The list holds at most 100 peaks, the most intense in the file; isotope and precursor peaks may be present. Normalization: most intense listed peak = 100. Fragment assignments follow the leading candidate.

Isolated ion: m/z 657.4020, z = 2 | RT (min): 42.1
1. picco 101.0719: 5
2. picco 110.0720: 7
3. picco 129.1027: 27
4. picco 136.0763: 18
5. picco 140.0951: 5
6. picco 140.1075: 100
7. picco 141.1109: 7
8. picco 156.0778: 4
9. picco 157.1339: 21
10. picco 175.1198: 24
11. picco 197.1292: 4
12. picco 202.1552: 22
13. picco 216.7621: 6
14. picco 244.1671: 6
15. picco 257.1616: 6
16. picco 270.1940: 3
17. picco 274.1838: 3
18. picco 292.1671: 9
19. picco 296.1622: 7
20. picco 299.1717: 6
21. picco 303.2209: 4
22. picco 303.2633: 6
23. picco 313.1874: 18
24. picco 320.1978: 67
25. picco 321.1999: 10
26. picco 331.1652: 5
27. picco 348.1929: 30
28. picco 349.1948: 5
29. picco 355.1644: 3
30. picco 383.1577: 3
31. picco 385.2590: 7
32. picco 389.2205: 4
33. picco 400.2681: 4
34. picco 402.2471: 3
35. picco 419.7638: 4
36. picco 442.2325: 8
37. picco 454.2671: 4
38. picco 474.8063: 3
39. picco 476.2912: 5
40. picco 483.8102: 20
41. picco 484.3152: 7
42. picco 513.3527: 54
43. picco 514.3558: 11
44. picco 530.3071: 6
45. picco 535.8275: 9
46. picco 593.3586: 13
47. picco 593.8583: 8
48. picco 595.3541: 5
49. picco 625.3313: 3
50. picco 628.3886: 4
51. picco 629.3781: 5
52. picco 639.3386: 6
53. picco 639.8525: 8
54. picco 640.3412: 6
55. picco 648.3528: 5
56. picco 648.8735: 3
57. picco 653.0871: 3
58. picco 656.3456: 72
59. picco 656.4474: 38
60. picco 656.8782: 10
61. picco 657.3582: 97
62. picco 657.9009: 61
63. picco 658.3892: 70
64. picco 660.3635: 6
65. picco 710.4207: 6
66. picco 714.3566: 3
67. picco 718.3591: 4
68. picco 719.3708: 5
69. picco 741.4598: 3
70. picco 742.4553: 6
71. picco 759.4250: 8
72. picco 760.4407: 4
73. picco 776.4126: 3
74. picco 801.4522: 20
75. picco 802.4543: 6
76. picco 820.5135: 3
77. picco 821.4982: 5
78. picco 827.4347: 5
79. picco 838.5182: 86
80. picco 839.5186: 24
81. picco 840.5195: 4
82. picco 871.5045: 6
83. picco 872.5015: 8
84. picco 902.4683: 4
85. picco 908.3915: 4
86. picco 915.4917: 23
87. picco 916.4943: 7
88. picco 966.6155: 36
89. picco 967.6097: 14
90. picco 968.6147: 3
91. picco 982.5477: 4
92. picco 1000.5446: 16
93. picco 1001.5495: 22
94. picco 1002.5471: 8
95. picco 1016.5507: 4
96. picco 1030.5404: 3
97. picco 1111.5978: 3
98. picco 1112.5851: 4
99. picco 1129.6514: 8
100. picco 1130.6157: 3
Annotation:
y2 +PK: 244.1671
y3 +R: 400.2681
y4 +L: 513.3527
y5 +D: 628.3886
y6 +L: 741.4598
y7 +P: 838.5182
y7 2+: 419.7638
y8 +K: 966.6155
y8 2+: 483.8102
b2 +K[+56.0262]Y: 348.1929
b3 +K: 476.2912
b6 +PLD: 801.4522
b8 2+ +LR: 535.8275
y1-H2O: 129.1027
y7-H2O: 820.5135
y7-NH3: 821.4982
y8-H2O 2+: 474.8063
b2-NH3: 331.1652
a1: 157.1339
a2: 320.1978
internal-LR: 270.1940
internal-YK: 292.1671
internal-YKP: 389.2205
internal-KPLD: 454.2671
internal-PLDLR: 595.3541
imm. Y: 136.0763
a2 M+1: 321.1999
b2 M+1: 349.1948
y8 2+ M+1: 484.3152
y4 M+1: 514.3558
b6 M+1: 802.4543
y7 M+1: 839.5186
y7 M+2: 840.5195
Proposed sequence: K[+56.0262]YKPLDLRPK (prob. 0.85) / none of these (prob. 0.15)
Elemental formula: C62H104N16O15 | Mass error: +2.1 ppm | Intensity explained: 38% | Bonds covered: 7 of 9 | From protein: Large ribosomal subunit protein uL29 (RPL35, P42766) | Position in protein: 77-86 | Observed mass: 1312.789 Da | Residues whose order the peaks leave open: K1-Y2, P9-K10

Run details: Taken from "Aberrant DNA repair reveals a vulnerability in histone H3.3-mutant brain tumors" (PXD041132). Source organism: Homo sapiens. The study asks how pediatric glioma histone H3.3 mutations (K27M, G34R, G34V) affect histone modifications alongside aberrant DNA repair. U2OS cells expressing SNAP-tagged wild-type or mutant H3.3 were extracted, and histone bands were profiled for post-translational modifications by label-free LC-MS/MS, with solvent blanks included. Sample conditions: strain: U2OS; material: cells (histone gel bands from total extract). The digest was prepared with trypsin. The instrument in this experiment was Q Exactive HF; ions were fragmented by HCD.